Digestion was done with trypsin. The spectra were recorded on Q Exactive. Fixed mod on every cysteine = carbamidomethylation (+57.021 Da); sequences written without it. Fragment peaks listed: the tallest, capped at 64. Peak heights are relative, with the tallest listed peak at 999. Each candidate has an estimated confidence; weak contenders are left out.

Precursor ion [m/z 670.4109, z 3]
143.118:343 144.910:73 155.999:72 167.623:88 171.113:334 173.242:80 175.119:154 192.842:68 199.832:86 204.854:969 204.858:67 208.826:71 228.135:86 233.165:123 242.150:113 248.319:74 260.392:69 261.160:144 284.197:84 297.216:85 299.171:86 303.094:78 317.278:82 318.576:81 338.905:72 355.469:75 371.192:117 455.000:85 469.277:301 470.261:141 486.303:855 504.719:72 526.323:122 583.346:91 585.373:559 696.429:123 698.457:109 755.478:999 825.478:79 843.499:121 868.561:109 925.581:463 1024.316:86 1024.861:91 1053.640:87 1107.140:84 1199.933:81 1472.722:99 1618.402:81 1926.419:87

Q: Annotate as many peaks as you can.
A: {"y1 +R": 175.119, "y4 +PTL": 486.303, "y5 +V": 585.373, "y6 +L": 698.457, "y7 +G": 755.478, "y8 +L": 868.561, "y9 +G": 925.581, "y10 +Q": 1053.640, "b2 +VA": 171.113, "b5 +EGL": 470.261, "b6 +I": 583.346, "b7 +L": 696.429, "b8 +F": 843.499, "y4-NH3": 469.277, "a2": 143.118, "int. GLG": 228.135, "int. LF-CO": 233.165, "int. IQ": 242.150, "int. LF": 261.160, "int. GLI": 284.197, "int. IQG": 299.171, "int. AEGL": 371.192}

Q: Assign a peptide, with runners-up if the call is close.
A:
#1 VAEGLILFIQGLGLVPTLR: 0.99

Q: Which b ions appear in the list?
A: b2, b5, b6, b7 and b8.

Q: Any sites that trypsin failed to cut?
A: None present.

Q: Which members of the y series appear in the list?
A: y1, y4, y5, y6, y7, y8, y9 and y10.

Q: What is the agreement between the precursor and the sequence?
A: Calc. m/z 670.4101, error +1.2 ppm.